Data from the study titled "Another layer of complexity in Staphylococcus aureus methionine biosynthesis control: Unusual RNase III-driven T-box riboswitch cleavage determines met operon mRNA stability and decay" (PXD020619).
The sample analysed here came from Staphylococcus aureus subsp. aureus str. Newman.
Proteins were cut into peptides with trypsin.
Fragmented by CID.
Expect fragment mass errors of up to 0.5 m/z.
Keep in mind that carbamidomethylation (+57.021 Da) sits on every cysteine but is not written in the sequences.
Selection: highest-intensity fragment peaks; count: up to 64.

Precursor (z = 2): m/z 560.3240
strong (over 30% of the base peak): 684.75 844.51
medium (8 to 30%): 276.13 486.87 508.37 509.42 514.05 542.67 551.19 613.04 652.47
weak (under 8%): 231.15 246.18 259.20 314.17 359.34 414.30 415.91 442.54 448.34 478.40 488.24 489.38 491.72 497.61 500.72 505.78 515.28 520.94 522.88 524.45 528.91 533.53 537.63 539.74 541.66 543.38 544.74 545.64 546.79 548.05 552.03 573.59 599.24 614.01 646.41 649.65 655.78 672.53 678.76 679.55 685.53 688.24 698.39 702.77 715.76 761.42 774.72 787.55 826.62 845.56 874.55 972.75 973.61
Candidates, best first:
  FKGDLAEIVK - 99%
Modifications: none
Theoretical neutral mass: 1118.6336 Da
Share of listed intensity explained: 50%
Backbone bonds with an ion: 8 of 9
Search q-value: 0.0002
Protein match: Tryptophan--tRNA ligase (trpS, P67592)
Residues: 269-278
Precursor neutral mass: 1118.633 Da
Residues whose order the peaks leave open: L5-A6
Matched peaks:
mz,ion
246.18,y2+
359.34,y3+
488.24,y4+
672.53,y6+
787.55,y7+
844.51,y8+
486.87,y9++
276.13,b2+
448.34,b4+
761.42,b7+
874.55,b8+
973.61,b9+
543.38,b5-H2O+
551.19,prec-H2O++
845.56,y8+ isotope